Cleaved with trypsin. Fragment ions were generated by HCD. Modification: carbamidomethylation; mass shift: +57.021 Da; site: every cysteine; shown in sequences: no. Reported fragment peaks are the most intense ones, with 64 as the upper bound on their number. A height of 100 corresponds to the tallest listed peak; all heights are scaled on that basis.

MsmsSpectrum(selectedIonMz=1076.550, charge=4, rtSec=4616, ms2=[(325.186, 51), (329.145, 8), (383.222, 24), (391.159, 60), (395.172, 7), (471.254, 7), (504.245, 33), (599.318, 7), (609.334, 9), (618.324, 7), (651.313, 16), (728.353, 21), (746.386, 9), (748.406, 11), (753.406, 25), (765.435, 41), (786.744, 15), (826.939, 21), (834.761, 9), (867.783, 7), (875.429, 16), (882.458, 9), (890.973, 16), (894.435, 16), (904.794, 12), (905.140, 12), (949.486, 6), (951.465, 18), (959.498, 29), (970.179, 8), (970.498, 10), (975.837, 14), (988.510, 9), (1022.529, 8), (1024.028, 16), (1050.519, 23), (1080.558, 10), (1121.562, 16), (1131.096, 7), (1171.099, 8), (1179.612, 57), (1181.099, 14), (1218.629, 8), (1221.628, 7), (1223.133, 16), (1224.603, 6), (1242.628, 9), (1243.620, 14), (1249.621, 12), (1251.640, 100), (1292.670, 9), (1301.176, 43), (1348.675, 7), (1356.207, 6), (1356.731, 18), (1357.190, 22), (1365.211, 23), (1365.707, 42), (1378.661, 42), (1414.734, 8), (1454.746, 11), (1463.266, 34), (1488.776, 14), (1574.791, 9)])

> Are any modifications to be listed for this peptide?
No, none to report.

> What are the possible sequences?
DFQLFKDGVAQEPVQVGSPTIEHQFPLGAVTSDTRGLYR
Probability: 0.99

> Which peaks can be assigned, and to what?
765.435 is y6; 383.222 is y6^2+; 753.406 is y14^2+; 826.939 is y15^2+; 890.973 is y16^2+; 959.498 is y17^2+; 1024.028 is y18^2+; 1080.558 is y19^2+; 1131.096 is y20^2+; 1179.612 is y21^2+; 786.744 is y21^3+; 1223.133 is y22^2+; 1251.640 is y23^2+; 834.761 is y23^3+; 1301.176 is y24^2+; 867.783 is y24^3+; 1365.211 is y25^2+; 1414.734 is y26^2+; 1463.266 is y27^2+; 975.837 is y27^3+; 391.159 is b3; 504.245 is b4; 651.313 is b5; 894.435 is b7; 951.465 is b8; 1050.519 is b9; 1121.562 is b10; 1249.621 is b11; 1378.661 is b12; 1574.791 is b14; 748.406 is y6-NH3; 949.486 is y8-H2O; 1221.628 is y11-NH3; 1488.776 is y14-NH3; 882.458 is y16-NH3^2+; 1171.099 is y21-NH3^2+; 1242.628 is y23-H2O^2+; 1292.670 is y24-NH3^2+; 1356.207 is y25-H2O^2+; 1454.746 is y27-NH3^2+; 1022.529 is a9; 325.186 is internal PVQ; 329.145 is internal AQE; 1365.707 is y25^2+ isotope

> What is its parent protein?
Alpha-1-B glycoprotein (A1BG, F6VJR6), residues 57 to 95.

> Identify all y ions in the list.
y6, y14, y15, y16, y17, y18, y19, y20, y21, y22, y23, y24, y25, y26 and y27.

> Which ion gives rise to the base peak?
The m/z 1251.640 peak is y23^2+, meaning the last 23 residues (GSPTIEHQFPLGAVTSDTRGLYR), charge 2+.